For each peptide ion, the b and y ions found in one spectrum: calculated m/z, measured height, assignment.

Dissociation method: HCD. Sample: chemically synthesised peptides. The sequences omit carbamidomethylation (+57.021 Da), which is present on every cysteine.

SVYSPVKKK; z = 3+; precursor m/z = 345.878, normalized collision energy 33
147.113 ... 248 (y1); 187.108 ... 215 (b2); 275.208 ... 443 (y2)
300.216 ... 658 (y5²⁺); 343.732 ... 193 (y6²⁺); 350.171 ... 24 (b3)
403.303 ... 462 (y3); 425.263 ... 31 (y7²⁺); 502.371 ... 280 (y4)
599.424 ... 999 (y5); 686.456 ... 368 (y6); 849.519 ... 31 (y7)

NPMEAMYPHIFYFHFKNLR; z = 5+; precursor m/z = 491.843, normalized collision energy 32
175.119 ... 162 (y1); 212.103 ... 128 (b2); 272.161 ... 21 (y6³⁺)
288.203 ... 49 (y2); 321.184 ... 47 (y7³⁺); 339.208 ... 116 (y5²⁺)
343.143 ... 162 (b3); 402.246 ... 158 (y3); 407.738 ... 320 (y6²⁺)
472.186 ... 239 (b4); 481.272 ... 889 (y7²⁺); 507.942 ... 999 (y11³⁺)
530.341 ... 299 (y4); 540.293 ... 957 (y12³⁺); 543.223 ... 299 (b5)
562.804 ... 240 (y8²⁺); 594.647 ... 129 (y13³⁺); 636.338 ... 660 (y9²⁺)
638.328 ... 17 (y14³⁺); 674.264 ... 20 (b6); 677.409 ... 520 (y5)
692.880 ... 706 (y10²⁺); 761.409 ... 272 (y11²⁺); 809.936 ... 212 (y12²⁺)
814.468 ... 225 (y6); 961.537 ... 144 (y7); 1124.600 ... 71 (y8)
1271.668 ... 98 (y9); 1384.752 ... 20 (y10)

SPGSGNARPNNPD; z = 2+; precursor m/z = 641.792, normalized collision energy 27
185.092 ... 180 (b2); 231.098 ... 999 (y2); 242.114 ... 138 (b3)
329.146 ... 155 (b4); 345.140 ... 80 (y3); 386.167 ... 45 (b5)
469.726 ... 14 (b10²⁺); 500.210 ... 43 (b6); 526.747 ... 332 (b11²⁺)
549.750 ... 74 (y11²⁺); 556.236 ... 226 (y5); 571.247 ... 44 (b7)
575.273 ... 102 (b12²⁺); 598.276 ... 656 (y12²⁺); 712.337 ... 110 (y6)
727.348 ... 258 (b8); 783.374 ... 110 (y7); 897.417 ... 97 (y8)
938.444 ... 91 (b10); 954.439 ... 288 (y9); 1041.471 ... 147 (y10)
1052.487 ... 532 (b11); 1098.492 ... 333 (y11)

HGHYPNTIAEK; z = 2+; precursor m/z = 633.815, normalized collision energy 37
147.113 ... 740 (y1); 195.088 ... 999 (b2); 332.147 ... 300 (b3)
347.193 ... 553 (y3); 404.180 ... 451 (b7²⁺); 495.210 ... 382 (b4)
592.263 ... 229 (b5); 772.420 ... 782 (y7); 807.353 ... 186 (b7)
935.483 ... 297 (y8); 991.474 ... 191 (b9)

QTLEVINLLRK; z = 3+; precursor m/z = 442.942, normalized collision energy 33
147.113 ... 35 (y1); 208.653 ... 6 (y3²⁺); 230.114 ... 37 (b2)
265.195 ... 34 (y4²⁺); 303.214 ... 84 (y2); 322.216 ... 110 (y5²⁺)
343.198 ... 22 (b3); 378.758 ... 213 (y6²⁺); 416.298 ... 299 (y3)
428.292 ... 178 (y7²⁺); 472.240 ... 53 (b4); 492.814 ... 229 (y8²⁺)
529.382 ... 293 (y4); 549.356 ... 83 (y9²⁺); 571.309 ... 26 (b5)
590.856 ... 10 (b10²⁺); 599.880 ... 10 (y10²⁺); 643.425 ... 999 (y5)
756.509 ... 342 (y6); 855.577 ... 130 (y7); 984.620 ... 71 (y8)